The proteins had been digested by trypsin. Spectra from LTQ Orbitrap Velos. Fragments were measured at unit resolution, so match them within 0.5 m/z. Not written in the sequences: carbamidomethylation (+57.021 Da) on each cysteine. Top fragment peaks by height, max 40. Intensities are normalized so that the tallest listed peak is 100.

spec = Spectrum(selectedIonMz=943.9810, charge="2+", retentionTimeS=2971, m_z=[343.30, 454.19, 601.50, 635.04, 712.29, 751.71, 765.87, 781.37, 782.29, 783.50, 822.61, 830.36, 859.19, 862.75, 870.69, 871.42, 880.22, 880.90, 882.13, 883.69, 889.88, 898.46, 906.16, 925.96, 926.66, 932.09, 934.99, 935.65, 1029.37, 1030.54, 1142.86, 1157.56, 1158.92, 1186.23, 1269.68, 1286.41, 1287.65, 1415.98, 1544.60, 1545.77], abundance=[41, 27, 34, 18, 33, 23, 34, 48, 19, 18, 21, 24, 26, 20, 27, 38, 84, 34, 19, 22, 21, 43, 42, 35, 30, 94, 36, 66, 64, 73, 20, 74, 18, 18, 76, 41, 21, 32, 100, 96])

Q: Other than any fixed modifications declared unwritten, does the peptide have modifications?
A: No, nothing to report.

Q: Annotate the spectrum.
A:
343.30: y3
454.19: y4-H2O
601.50: y5
635.04: b10-H2O 2+
781.37: b6
782.29: b6 isotope
934.99: precursor-H2O 2+
1029.37: b8
1157.56: b9
1286.41: b10
1544.60: b12
1545.77: b12 isotope

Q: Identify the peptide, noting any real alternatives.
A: RGFCFITFKEEEPVK [0.99]

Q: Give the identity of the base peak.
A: That peak, m/z 1544.60, is b12: the first 12 residues (RGFCFITFKEEE), charge 1+.

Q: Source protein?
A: Heterogeneous nuclear ribonucleoprotein D0 (HNRNPD, Q14103), residues 223 to 237.

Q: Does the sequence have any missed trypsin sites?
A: 2: after R1 and K9.